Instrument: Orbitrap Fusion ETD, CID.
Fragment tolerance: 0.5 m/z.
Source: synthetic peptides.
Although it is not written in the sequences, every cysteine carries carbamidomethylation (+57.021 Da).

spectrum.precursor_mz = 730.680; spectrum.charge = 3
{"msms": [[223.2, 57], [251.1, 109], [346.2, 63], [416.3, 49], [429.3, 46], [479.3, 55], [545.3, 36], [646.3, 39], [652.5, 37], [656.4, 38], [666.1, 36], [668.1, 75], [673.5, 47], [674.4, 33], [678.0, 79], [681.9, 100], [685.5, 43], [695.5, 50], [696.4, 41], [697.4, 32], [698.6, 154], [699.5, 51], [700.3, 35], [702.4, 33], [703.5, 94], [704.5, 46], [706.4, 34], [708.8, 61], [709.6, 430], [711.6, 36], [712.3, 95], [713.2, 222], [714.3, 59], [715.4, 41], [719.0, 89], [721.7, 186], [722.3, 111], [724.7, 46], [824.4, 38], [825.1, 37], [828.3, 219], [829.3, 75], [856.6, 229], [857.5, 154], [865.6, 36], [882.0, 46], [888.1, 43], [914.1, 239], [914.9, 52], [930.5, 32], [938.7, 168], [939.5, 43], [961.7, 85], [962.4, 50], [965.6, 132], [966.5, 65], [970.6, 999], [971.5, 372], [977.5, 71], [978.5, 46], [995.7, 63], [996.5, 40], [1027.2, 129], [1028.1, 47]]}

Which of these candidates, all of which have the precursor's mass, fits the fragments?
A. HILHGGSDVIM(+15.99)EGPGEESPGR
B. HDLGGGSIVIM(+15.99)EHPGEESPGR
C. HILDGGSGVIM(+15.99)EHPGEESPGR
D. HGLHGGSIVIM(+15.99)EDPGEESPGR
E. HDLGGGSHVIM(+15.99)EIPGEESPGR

Select C (HILDGGSGVIM(+15.99)EHPGEESPGR). b and y ion matches: 11 for A, 9 for B, 14 for C, 12 for D and 9 for E.

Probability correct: 0.99
What each peak is: 223.2 a2; 251.1 b2; 346.2 b3-H2O; 416.3 y4; 479.3 b4; 545.3 y5; 678.0 y12^2+; 681.9 b13^2+; 713.2 y7-H2O; 721.7 b14-H2O^2+; 828.3 y8; 829.3 y8 M+1; 856.6 y17^2+; 888.1 b17^2+; 914.1 y18^2+; 961.7 y19-H2O^2+; 965.6 y9; 966.5 y9 M+1; 970.6 y19^2+; 1027.2 y20^2+